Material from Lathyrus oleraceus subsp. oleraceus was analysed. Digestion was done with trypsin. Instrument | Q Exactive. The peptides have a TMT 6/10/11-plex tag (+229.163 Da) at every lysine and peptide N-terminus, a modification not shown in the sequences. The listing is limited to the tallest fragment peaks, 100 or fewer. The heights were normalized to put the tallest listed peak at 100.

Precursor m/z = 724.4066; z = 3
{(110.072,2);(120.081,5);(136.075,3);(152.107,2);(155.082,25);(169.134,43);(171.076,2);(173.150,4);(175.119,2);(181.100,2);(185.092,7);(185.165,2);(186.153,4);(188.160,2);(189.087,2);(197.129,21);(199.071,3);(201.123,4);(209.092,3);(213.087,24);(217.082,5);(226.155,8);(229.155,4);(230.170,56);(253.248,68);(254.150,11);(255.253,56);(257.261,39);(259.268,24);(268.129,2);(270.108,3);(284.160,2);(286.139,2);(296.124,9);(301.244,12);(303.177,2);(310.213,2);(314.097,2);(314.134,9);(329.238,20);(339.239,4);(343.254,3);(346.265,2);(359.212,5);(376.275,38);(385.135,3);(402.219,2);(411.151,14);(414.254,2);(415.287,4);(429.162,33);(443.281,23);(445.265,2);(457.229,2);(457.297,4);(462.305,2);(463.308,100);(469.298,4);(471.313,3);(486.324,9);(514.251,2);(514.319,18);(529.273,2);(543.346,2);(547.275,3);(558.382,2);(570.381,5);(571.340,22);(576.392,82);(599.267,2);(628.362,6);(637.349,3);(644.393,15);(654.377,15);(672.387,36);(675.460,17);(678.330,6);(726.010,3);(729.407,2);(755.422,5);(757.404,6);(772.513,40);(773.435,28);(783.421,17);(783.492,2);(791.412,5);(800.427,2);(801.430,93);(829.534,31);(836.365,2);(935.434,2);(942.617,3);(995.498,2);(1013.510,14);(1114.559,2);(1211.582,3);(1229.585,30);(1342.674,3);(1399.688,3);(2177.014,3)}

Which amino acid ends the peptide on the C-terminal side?
K (lysine).

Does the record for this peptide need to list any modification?
No modifications to list.

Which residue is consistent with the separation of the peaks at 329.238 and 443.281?
gap=114.043; residue=asparagine (N); residue mass=114.043

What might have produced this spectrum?
VNAGTEPDTDLGPVISK (prob. 99%)

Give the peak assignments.
155.082 (GP internal) | 169.134 (PV-CO internal) | 185.092 (PD-CO internal) | 189.087 (DT-CO internal) | 197.129 (PV internal) | 199.071 (DT-H2O internal) | 201.123 (IS internal) | 213.087 (PD internal) | 217.082 (DT internal) | 230.170 (intact tag) | 254.150 (GPV internal) | 286.139 (DLG internal) | 296.124 (PDT-H2O internal) | 301.244 (a1) | 310.213 (PVI internal) | 314.134 (PDT internal) | 329.238 (b1) | 376.275 (y1) | 415.287 (a2) | 429.162 (PDTD internal) | 443.281 (b2) | 463.308 (y2) | 486.324 (a3) | 514.319 (b3) | 543.346 (a4) | 558.382 (y3-H2O) | 571.340 (b4) | 576.392 (y3) | 599.267 (PDTDLG internal) | 628.362 (y10-H2O^2) | 644.393 (a5) | 654.377 (b5-H2O) | 672.387 (b5) | 675.460 (y4) | 772.513 (y5) | 773.435 (a6) | 783.421 (b6-H2O) | 801.430 (b6) | 829.534 (y6) | 942.617 (y7) | 995.498 (b8-H2O) | 1013.510 (b8) | 1114.559 (b9) | 1211.582 (b10-H2O) | 1229.585 (b10) | 1342.674 (b11) | 1399.688 (b12)

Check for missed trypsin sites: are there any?
None present.

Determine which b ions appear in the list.
b1, b2, b3, b4, b5, b6, b8, b9, b10, b11 and b12.